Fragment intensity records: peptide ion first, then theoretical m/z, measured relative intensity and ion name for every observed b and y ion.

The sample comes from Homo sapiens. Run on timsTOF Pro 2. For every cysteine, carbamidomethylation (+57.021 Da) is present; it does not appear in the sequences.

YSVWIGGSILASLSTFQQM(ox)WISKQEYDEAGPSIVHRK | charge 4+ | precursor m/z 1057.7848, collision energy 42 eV
<pre>
MZ=251.103|INT=419 [b2]
MZ=350.171|INT=884 [b3]
MZ=418.759|INT=826 [y7^2+]
MZ=536.250|INT=1000 [b4]
MZ=649.334|INT=570 [b5]
MZ=706.356|INT=116 [b6]
MZ=763.377|INT=140 [b7]
MZ=850.409|INT=477 [b8]
MZ=963.493|INT=477 [b9]
MZ=1076.578|INT=430 [b10]
MZ=1209.597|INT=395 [y20^2+]
MZ=1347.161|INT=314 [y22^2+]
MZ=1441.201|INT=116 [y24^2+]
MZ=1541.259|INT=267 [y26^2+]
MZ=1576.777|INT=407 [y27^2+]
MZ=1633.319|INT=419 [y28^2+]
</pre>

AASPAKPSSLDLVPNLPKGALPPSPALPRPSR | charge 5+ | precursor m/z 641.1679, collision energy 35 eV
<pre>
MZ=230.114|INT=330 [b3]
MZ=398.203|INT=739 [b5]
MZ=447.269|INT=511 [y8^2+]
MZ=526.298|INT=239 [b6]
MZ=539.312|INT=1000 [y10^2+]
MZ=587.838|INT=750 [y11^2+]
MZ=619.343|INT=227 [b13^2+]
MZ=644.380|INT=648 [y12^2+]
MZ=772.457|INT=261 [y15^2+]
MZ=781.433|INT=125 [b16^2+]
MZ=797.415|INT=250 [b9]
MZ=820.983|INT=523 [y16^2+]
MZ=983.073|INT=375 [y19^2+]
</pre>

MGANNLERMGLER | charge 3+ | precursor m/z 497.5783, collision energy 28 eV
<pre>
MZ=260.106|INT=287 [b3]
MZ=304.162|INT=111 [y2]
MZ=381.208|INT=80 [y6^2+]
MZ=417.246|INT=77 [y3]
MZ=445.729|INT=168 [y7^2+]
MZ=474.267|INT=230 [y4]
MZ=502.271|INT=256 [y8^2+]
MZ=559.293|INT=233 [y9^2+]
MZ=601.276|INT=77 [b6]
MZ=605.308|INT=241 [y5]
MZ=616.314|INT=105 [y10^2+]
MZ=651.833|INT=233 [y11^2+]
MZ=680.344|INT=1000 [y12^2+]
MZ=761.409|INT=60 [y6]
MZ=886.420|INT=134 [b8]
MZ=1187.566|INT=170 [b11]
</pre>

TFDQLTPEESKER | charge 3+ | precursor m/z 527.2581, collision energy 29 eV
<pre>
MZ=249.123|INT=344 [b2]
MZ=364.150|INT=267 [b3]
MZ=389.190|INT=395 [y6^2+]
MZ=432.257|INT=113 [y3]
MZ=437.717|INT=1000 [y7^2+]
MZ=488.241|INT=287 [y8^2+]
MZ=492.209|INT=154 [b4]
MZ=519.289|INT=205 [y4]
MZ=605.293|INT=113 [b5]
MZ=648.331|INT=467 [y5]
MZ=666.326|INT=149 [y11^2+]
MZ=777.374|INT=267 [y6]
MZ=874.427|INT=313 [y7]
MZ=975.474|INT=241 [y8]
MZ=1088.558|INT=113 [y9]
</pre>

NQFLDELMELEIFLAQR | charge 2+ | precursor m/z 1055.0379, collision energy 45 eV
<pre>
MZ=374.215|INT=368 [y3]
MZ=390.177|INT=404 [b3]
MZ=634.367|INT=965 [y5]
MZ=747.451|INT=386 [y6]
MZ=876.494|INT=912 [y7]
MZ=989.578|INT=421 [y8]
MZ=1249.661|INT=1000 [y10]
MZ=1362.745|INT=737 [y11]
MZ=1475.709|INT=175 [b12]
MZ=1606.815|INT=404 [y13]
</pre>